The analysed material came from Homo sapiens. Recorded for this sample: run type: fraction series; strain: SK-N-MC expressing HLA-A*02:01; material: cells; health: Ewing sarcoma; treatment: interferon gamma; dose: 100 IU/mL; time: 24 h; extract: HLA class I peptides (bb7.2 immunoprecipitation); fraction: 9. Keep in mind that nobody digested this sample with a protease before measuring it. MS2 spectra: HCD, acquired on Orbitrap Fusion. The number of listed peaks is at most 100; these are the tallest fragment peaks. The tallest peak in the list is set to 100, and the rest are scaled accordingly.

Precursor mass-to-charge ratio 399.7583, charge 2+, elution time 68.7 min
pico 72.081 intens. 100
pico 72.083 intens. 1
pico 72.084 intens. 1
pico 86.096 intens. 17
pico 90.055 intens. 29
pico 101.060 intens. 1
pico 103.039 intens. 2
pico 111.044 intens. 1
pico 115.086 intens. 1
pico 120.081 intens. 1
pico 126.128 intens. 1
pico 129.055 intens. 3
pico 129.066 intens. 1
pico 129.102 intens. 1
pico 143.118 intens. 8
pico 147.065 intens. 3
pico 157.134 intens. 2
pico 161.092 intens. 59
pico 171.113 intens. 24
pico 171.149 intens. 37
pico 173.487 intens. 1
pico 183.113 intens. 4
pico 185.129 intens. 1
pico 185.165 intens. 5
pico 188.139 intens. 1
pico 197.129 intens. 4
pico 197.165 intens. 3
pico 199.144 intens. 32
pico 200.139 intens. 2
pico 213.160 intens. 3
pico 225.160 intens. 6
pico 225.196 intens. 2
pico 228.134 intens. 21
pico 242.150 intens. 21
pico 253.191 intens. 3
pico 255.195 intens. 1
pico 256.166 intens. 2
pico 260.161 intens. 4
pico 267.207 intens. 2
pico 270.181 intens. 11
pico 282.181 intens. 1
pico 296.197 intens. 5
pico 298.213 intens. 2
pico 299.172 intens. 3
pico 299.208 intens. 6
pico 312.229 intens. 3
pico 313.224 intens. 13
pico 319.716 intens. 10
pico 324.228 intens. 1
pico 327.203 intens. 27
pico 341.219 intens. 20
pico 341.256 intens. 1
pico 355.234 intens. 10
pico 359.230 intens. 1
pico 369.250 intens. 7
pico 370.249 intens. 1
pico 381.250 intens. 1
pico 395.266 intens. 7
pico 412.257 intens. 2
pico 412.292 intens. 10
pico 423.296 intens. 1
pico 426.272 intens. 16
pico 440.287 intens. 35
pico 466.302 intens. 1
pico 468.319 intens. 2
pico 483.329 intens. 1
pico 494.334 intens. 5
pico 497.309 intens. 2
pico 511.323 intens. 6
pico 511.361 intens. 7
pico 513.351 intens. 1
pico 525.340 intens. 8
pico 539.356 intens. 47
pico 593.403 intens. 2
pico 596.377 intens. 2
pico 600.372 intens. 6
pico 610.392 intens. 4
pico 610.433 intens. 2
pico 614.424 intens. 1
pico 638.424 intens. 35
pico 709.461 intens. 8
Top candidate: VVIGAVVAA
Estimated confidence: 99%
Next best: none
Modifications: none
Error: +1.2 ppm
Intensity explained: 78%
Cleavages seen: 7 of 8
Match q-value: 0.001
Taxon: Homo sapiens
Assigned peaks: imm. V (72.081) | imm. L/I (86.096) | y1 (90.055) | internal GA (129.066) | internal IG-CO (143.118) | y2 (161.092) | internal IG (171.113) | a2 (171.149) | internal VI-CO (185.165) | b2 (199.144) | internal VI (213.160) | internal GAV (228.134) | y3-H2O (242.150) | y3 (260.161) | internal VIG (270.181) | b3 (312.229) | internal GAVV (327.203) | y4-H2O (341.219) | a4 (341.256) | y4 (359.230) | b4 (369.250) | a5 (412.292) | b5 (440.287) | a6 (511.361) | b6 (539.356) | y7 (600.372) | a7 (610.433) | b7 (638.424) | b8 (709.461)